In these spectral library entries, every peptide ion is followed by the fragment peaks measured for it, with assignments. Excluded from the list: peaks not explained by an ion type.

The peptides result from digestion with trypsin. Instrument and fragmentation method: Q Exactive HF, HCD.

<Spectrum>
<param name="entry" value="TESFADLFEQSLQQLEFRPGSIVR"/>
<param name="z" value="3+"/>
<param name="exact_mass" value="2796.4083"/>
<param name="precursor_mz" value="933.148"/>
<MZ>203.102 207.112 231.097 235.107 300.117 318.128 421.172 447.187 628.377 633.254 651.261 715.402 746.330 771.936 815.456 870.975 879.484 931.541 934.995 944.008 1009.032 1017.540 1074.081 1131.602 1167.123 1240.654 1284.159</MZ>
<rel_int>224 97 277 86 135 143 74 52 93 60 55 64 76 77 247 96 370 55 60 571 64 1000 469 647 570 235 504</rel_int>
<label>"a2" "int SF-CO" "b2" "int SF" "b3-H2O" "b3" "int SFAD" "b4-H2O" "y6" "b6-H2O" "b6" "y12++" "b7-H2O" "y13++" "y14++" "y15-NH3++" "y15++" "y8" "y16-H2O++" "y16++" "y17-NH3++" "y17++" "y18++" "y19++" "y20++" "y21++" "y22++"</label>
</Spectrum>
Estimated probability: 0.99

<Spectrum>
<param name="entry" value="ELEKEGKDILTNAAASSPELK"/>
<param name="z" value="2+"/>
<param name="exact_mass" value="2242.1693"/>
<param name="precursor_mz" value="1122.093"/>
<MZ>260.197 486.293 573.321 611.309 629.314 660.358 731.397 802.434 814.434 873.458 911.450 929.470 936.506 987.519 1042.550 1088.551 1113.091 1113.583 1155.627 1201.635 1256.676 1314.712 1429.750 1583.830 1614.870 1743.898 1757.908</MZ>
<rel_int>103 303 121 88 132 113 105 90 85 64 74 80 109 105 112 150 556 1000 94 165 82 127 178 71 150 77 106</rel_int>
<label>"y2" "y4" "y5" "b5-H2O" "b5" "y6" "y7" "y8" "b7" "y9" "b8-H2O" "b8" "y18++" "y10" "b9" "y11" "precursor-H2O++" "precursor-NH3++" "b10" "y12" "b11" "y13" "y14" "b15" "y16" "y17" "b17"</label>
</Spectrum>
Estimated probability: 0.99

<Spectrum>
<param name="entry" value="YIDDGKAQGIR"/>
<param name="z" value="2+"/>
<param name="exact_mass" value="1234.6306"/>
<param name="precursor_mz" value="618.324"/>
<MZ>86.097 136.076 175.119 186.123 249.159 277.154 345.223 365.221 392.180 422.735 471.735 473.279 480.248 507.210 527.779 536.790 544.320 609.317 672.412 729.436 763.354 844.462 941.478 942.463 959.490 1072.565</MZ>
<rel_int>141 510 94 47 840 205 85 127 73 142 33 83 379 32 22 273 278 118 76 308 38 267 62 54 1000 54</rel_int>
<label>"immonium L/I" "immonium Y" "y1" "int GK" "a2" "b2" "y3" "y7++" "b3" "y8++" "y9-NH3++" "y4" "y9++" "b4" "y10-H2O++" "y10++" "y5" "precursor-H2O++" "y6" "y7" "b7" "y8" "y9-H2O" "y9-NH3" "y9" "y10"</label>
</Spectrum>
Estimated probability: 0.99

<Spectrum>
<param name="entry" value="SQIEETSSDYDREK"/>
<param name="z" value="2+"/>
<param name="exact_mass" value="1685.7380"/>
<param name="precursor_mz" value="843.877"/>
<MZ>199.070 215.138 216.098 243.133 259.091 329.181 372.175 430.231 432.256 441.198 458.222 587.257 679.779 710.345 736.334 791.850 825.361 834.873 912.406 999.439 1100.482 1211.507 1212.494 1229.530 1340.548 1358.571 1471.657</MZ>
<rel_int>64 32 1000 61 44 186 71 35 194 44 96 47 90 176 291 38 94 129 179 273 401 84 83 338 83 438 219</rel_int>
<label>"b2-NH3" "int IE-CO" "b2" "int IE" "int EE" "b3" "int IEE" "a4" "y3" "b4-NH3" "b4" "b5" "y11++" "y5" "y12++" "y13-NH3++" "y6" "precursor-H2O++" "y7" "y8" "y9" "y10-H2O" "y10-NH3" "y10" "y11-H2O" "y11" "y12"</label>
</Spectrum>
Estimated probability: 0.99

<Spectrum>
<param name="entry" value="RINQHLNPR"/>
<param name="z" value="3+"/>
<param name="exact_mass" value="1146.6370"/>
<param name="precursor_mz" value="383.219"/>
<MZ>84.045 86.097 110.071 175.119 255.146 270.194 272.174 318.681 325.178 369.188 377.544 386.214 484.296 499.298 512.295 636.357 649.352</MZ>
<rel_int>168 353 1000 285 120 111 194 161 258 165 348 324 220 761 561 194 176</rel_int>
<label>"immonium Q-NH3" "immonium L/I" "immonium H" "y1" "y2-NH3" "b2" "y2" "y5++" "b5++" "y3-NH3" "precursor-NH3+++" "y3" "a4" "y4" "b4" "y5" "b5"</label>
</Spectrum>
Estimated probability: 0.99

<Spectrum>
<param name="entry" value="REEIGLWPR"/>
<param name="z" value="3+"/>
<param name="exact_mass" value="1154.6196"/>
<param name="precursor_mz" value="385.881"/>
<MZ>86.097 102.055 159.091 175.119 221.114 255.143 272.172 415.191 458.248 528.276 585.297 628.352 698.375</MZ>
<rel_int>1000 55 346 346 49 50 313 320 352 69 386 146 125</rel_int>
<label>"immonium L/I" "immonium E" "immonium W" "y1" "y3-NH3++" "y2-NH3" "y2" "b3" "y3" "b4" "b5" "y5" "b6"</label>
</Spectrum>
Estimated probability: 0.99